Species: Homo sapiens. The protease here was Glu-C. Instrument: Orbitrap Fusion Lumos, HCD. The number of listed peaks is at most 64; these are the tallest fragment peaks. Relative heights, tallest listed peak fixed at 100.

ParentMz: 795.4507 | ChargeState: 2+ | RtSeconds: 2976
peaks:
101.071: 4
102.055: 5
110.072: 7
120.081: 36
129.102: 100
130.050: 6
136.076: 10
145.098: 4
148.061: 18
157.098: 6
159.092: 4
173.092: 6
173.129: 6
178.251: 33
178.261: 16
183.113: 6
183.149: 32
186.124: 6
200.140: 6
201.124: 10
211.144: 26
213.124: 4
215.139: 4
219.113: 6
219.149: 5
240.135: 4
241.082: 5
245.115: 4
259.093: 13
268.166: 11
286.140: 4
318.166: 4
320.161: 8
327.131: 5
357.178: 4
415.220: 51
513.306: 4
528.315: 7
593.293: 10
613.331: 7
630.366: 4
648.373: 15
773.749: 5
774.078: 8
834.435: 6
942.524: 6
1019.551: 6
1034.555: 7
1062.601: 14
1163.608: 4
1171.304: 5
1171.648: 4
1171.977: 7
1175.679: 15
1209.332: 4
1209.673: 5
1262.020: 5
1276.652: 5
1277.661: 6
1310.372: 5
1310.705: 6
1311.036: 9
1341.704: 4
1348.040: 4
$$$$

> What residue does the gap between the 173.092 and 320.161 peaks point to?
The spacing comes out at 147.069. That corresponds to phenylalanine (F), residue mass 147.068.

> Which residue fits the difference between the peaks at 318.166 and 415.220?
Peak-to-peak difference 97.054; matches proline (P), residue mass 97.053.

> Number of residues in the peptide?
Number of residues: 15.

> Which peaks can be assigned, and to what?
148.061  y1 +E
318.166  y3 +LG
415.220  y4 +P
942.524  y9
173.092  b2 +AT
320.161  b3 +F
648.373  b6 +SKI
1062.601  b10
1175.679  b11 +I
130.050  y1-H2O
630.366  b6-H2O
145.098  a2
268.166  PIG internal
528.315  PIGFI internal
102.055  E immonium
120.081  F immonium

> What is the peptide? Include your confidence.
1. ATFSKIPIGFIPLGE, probability 0.99

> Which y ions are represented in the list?
y1, y3, y4 and y9.

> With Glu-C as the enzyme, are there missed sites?
It has none.